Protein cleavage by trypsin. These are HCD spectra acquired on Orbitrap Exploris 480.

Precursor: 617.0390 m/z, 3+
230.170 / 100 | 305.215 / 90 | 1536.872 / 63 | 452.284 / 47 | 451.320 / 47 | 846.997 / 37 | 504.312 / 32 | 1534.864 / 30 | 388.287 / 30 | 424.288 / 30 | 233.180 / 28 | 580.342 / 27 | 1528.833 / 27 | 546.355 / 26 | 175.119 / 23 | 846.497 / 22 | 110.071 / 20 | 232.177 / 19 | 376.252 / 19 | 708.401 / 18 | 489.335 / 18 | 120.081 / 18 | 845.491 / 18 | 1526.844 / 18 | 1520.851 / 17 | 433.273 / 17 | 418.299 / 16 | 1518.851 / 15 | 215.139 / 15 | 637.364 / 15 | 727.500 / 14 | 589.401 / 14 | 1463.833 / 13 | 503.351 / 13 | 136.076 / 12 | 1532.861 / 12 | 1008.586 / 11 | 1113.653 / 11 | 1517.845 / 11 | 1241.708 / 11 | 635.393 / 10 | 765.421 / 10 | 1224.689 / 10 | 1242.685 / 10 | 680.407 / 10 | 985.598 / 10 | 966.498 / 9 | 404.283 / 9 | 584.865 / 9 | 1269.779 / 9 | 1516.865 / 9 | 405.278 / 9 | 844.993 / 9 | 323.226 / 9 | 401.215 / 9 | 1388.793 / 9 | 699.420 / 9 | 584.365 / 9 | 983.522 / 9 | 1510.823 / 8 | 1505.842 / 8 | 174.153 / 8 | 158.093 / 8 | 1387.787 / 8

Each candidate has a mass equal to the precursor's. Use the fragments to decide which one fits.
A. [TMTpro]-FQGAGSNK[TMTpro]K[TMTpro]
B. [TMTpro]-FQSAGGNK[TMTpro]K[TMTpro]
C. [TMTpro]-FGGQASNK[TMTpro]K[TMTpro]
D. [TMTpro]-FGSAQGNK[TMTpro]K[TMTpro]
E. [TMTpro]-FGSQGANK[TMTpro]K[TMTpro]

A ([TMTpro]-FQGAGSNK[TMTpro]K[TMTpro]).

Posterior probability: 0.99
What each peak is: imm F 120.081, tag ion 305.215, a1 424.288, y1 451.320, b1 452.284, b2 580.342, y7++ 635.393, b3 637.364, a4 680.407, y8++ 699.420, b4 708.401, b5 765.421, b7 966.498, y7 1269.779